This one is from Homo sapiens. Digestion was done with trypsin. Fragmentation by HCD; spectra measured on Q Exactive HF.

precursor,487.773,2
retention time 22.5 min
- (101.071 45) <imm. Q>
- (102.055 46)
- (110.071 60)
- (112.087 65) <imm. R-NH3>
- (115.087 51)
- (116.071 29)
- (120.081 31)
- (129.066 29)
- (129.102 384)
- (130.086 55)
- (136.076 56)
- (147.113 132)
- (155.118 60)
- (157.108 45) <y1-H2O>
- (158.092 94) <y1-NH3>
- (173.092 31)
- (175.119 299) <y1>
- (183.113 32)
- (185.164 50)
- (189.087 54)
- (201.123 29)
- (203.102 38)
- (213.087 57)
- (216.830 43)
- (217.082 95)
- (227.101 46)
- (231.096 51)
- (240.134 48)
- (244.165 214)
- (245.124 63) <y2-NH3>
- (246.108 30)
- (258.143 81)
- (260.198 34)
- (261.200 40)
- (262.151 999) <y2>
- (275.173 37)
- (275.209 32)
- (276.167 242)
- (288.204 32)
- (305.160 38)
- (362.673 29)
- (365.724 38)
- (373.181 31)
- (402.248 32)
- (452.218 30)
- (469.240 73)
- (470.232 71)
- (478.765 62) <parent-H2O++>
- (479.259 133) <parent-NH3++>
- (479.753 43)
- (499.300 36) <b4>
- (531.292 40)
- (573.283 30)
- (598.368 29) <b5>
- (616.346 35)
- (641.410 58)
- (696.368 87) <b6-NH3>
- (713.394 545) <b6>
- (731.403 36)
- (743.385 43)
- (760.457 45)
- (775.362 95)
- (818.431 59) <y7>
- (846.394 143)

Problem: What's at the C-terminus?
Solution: It is arginine (R).

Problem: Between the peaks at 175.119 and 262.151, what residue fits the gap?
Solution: The match is serine (S): gap 87.032, residue mass 87.032.

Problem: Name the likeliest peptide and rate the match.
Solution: RTLQVDSR
Reliability: secure

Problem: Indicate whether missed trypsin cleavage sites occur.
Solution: Cleavage did not occur after R1; the total is 1.

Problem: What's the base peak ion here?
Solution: That's y2 at m/z 262.151, in other words the last 2 residues (SR), charge 1+.

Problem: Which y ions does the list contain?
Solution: y1, y2 and y7.

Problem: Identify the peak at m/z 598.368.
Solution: The ion at m/z 598.368 is b5, corresponding to the first 5 residues (RTLQV), charge 1+.